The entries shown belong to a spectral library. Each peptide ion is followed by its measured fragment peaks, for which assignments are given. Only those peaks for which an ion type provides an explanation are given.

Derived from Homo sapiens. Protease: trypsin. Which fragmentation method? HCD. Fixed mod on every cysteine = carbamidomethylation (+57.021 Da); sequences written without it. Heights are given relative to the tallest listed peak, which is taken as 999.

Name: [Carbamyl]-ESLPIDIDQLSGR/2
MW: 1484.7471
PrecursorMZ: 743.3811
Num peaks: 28
145.061 59 a1
173.056 175 b1
175.119 54 y1
183.149 179 int(LP-CO)
211.145 58 int(LP)
229.118 22 int(ID)
232.140 23 y2
242.077 241 b2-H2O
260.088 257 b2
319.173 48 y3
326.171 154 int(PID)
345.177 37 a3
355.161 107 b3-H2O
373.172 37 b3
411.261 30 int(SLPI)
432.257 43 y4
439.257 22 int(LPID)
542.306 21 y5-H2O
554.283 30 int(PIDID)
557.298 96 y10²⁺
560.315 166 y5
675.340 132 y6
682.344 23 int(PIDIDQ)
788.427 164 y7
903.453 374 y8
1016.539 123 y9
1113.589 999 y10
1313.703 58 y12
Confidence: confident